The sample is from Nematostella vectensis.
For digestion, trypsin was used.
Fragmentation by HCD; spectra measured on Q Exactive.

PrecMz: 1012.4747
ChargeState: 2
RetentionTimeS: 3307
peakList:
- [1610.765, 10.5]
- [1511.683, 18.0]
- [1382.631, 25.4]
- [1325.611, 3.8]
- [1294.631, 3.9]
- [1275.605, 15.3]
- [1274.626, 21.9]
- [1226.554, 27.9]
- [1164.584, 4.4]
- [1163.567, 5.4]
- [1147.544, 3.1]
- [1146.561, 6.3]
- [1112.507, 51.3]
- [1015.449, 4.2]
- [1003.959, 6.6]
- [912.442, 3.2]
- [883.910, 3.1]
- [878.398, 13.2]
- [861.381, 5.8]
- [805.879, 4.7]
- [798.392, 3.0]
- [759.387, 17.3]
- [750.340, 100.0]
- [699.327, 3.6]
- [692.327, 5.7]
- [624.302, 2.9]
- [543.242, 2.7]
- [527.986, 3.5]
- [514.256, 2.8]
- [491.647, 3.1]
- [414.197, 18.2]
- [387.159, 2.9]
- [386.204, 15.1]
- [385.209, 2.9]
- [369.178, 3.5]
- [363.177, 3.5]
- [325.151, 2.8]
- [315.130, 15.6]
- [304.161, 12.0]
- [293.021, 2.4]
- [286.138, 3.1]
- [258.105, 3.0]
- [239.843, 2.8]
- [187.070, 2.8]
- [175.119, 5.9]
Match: GAEGVVEGVNPHQPGYEER (99%)
PTMs: none; Molecular formula: C86H130N26O31; Precursor error: -2.3 ppm; Species: Nematostella vectensis; Measured neutral mass: 2022.935 Da; Order not shown by the fragments: G1-E3, P14-E17
Peak annotations: 750.340: y6; 1112.507: y9; 1226.554: y10; 1382.631: y12; 1274.626: b13; 414.197: b5; 1511.683: y13; 315.130: b4; 386.204: a5; 878.398: y7; 304.161: y2; 1610.765: y14; 1003.959: p-NH3(2+); 1146.561: b12; 175.119: y1; 861.381: y7-NH3; 805.879: y14(2+); 1015.449: y8; 1325.611: y11; 699.327: b8; 363.177: int(PHQ); 912.442: b10; 883.910: y16(2+); 286.138: int(EGV); 258.105: b3; 798.392: b9; 385.209: int(EGVV); 624.302: b7-H2O; 187.070: int(EG)